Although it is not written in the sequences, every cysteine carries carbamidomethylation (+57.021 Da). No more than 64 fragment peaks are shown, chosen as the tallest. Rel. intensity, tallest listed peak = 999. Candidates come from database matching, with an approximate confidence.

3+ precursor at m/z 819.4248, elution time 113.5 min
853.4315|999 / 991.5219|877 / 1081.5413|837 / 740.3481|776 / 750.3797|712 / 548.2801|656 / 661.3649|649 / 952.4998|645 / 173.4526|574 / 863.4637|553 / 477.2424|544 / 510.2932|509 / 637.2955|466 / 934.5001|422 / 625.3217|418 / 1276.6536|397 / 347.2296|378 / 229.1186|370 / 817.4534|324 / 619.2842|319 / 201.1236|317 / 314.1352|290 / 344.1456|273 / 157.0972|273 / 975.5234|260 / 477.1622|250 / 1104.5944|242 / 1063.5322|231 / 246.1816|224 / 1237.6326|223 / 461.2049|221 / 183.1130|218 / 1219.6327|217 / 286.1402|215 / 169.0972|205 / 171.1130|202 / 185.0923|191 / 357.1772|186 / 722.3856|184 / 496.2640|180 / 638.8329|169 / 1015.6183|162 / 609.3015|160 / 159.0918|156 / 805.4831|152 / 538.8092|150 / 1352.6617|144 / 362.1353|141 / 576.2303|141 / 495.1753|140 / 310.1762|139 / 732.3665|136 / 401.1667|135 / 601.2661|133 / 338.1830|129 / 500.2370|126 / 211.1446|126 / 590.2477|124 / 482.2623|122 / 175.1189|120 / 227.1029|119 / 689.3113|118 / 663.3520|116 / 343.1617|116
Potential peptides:
1. SPEVSHILAGIN[Deamidated]GVEVLDDYTVK, probability 0.99
Modifications: deamidation on N12; Calculated monoisotopic mass: 2455.2482 Da; Explained intensity: 70%; Bond coverage: 19 of 22; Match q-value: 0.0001; Precursor neutral mass: 2455.253 Da; Order taken from the database: S1-P2, V4-S5, V22-K23
Ion assignments: y2 246.18 | y3 347.23 | y4 510.29 | y5 625.32 | y6 740.35 | y7 853.43 | y8 952.50 | y9 1081.54 | y11 1237.63 | y12 1352.66 | b2 185.09 | b3 314.14 | b5 500.24 | b6 637.30 | b7 750.38 | b8 863.46 | b9 934.50 | b10 991.52 | b10 2+ 496.26 | b12 1219.63 | b13 1276.65 | b13 2+ 638.83 | y9-H2O 1063.53 | b6-H2O 619.28 | b7-H2O 732.37 | a2 157.10 | a3 286.14 | a6 609.30 | a7 722.39 | int GI 171.11 | int TV-H2O 183.11 | int TV 201.12 | int PE 227.10 | int EV 229.12 | int SHI 338.18 | int GIN[Deamidated]G 343.16 | int LDD 344.15 | int AGIN[Deamidated] 357.18 | int N[Deamidated]GVE 401.17 | int DDYT 495.18 | int PEVSHI 663.35

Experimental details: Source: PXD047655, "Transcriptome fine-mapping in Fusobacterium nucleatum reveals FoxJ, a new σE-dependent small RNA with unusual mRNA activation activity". The sample under study is from Fusobacterium nucleatum subsp. nucleatum ATCC 23726. Experimental condition: strain: ATCC 23726; material: cells; genome: NZ_CP028109.1. The digest was prepared with trypsin. The peptide ions were fragmented by HCD; the mass spectrometer was Orbitrap Fusion.